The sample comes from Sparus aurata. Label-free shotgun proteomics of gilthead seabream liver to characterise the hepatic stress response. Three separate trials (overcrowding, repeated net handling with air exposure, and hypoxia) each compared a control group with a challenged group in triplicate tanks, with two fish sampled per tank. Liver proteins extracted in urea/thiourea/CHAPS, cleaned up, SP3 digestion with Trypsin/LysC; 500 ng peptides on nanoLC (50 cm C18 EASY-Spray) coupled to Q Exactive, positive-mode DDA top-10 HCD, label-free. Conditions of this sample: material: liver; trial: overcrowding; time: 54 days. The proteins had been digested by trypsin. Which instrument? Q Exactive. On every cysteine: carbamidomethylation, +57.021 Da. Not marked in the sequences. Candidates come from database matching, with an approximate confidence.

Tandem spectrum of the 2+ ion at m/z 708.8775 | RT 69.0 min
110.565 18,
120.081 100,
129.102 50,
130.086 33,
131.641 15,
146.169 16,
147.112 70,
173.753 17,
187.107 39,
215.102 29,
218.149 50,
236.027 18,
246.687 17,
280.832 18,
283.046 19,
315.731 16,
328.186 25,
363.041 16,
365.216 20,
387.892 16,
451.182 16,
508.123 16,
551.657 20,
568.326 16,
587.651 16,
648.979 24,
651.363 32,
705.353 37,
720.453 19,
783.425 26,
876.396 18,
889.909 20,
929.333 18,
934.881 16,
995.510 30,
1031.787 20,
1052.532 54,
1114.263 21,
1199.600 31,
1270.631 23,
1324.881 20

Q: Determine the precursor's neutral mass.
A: 1415.740 Da; that is (m/z − 1.00728) times 2.

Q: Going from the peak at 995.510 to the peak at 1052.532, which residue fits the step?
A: The peaks are 57.022 apart, matching glycine (G) with residue mass 57.021.

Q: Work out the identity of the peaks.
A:
147.11,y1
218.15,y2
365.22,y3
705.35,y7
651.36,y12 2+
215.10,b2
328.19,b3
995.51,b9
1052.53,b10
1199.60,b11
1270.63,b12
129.10,y1-H2O
130.09,y1-NH3
187.11,a2
120.08,F immonium

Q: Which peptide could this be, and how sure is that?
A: DVLLRDGPEGFAK
Estimated confidence: very high

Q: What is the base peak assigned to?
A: What appears at m/z 120.081 is F immonium, namely the immonium ion of phenylalanine.